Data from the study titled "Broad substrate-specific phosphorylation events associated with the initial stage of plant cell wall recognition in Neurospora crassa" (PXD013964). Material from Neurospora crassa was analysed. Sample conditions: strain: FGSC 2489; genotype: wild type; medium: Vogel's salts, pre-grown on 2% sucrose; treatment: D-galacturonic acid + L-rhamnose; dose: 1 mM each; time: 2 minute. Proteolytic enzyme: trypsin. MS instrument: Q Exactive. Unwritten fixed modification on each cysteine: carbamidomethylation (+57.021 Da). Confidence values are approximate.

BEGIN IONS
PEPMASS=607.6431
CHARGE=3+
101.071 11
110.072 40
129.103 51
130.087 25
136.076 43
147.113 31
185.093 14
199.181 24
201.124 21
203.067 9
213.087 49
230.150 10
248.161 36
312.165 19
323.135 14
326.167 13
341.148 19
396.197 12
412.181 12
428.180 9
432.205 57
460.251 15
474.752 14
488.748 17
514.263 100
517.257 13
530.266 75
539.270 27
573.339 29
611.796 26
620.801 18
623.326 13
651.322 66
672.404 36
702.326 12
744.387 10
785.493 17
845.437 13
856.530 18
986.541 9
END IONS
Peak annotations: {"147.113": "y1 +K", "248.161": "y2 +T", "744.387": "y6", "845.437": "y7 +T", "514.263": "b4", "651.322": "b5 +H", "326.167": "b5(2+)", "432.205": "b7(2+) +PD", "488.748": "b8(2+) +I", "539.270": "b9(2+) +T", "620.801": "b10(2+) +Y", "702.326": "b11(2+) +Y", "129.103": "y1-H2O", "130.087": "y1-NH3", "230.150": "y2-H2O", "201.124": "y4-NH3(2+)", "530.266": "b9-H2O(2+)", "611.796": "b10-H2O(2+)", "623.326": "a5", "185.093": "int PD-CO", "213.087": "int PD", "428.180": "int TYY", "110.072": "H immonium", "136.076": "Y immonium"}
Peptide: RIEDHPDITYYAVTK
Certainty: 0.99
Mods: none; Precursor error: -1.6 ppm; Backbone bonds with an ion: 9 of 14; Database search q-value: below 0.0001; Protein: Methylenetetrahydrofolate reductase 1 (NCU07690, Q7S830); Location: 475-489; Protein's organism: Neurospora crassa; Precursor neutral mass: 1819.907 Da; Order not shown by the fragments: R1-D4, P6-D7, A12-V13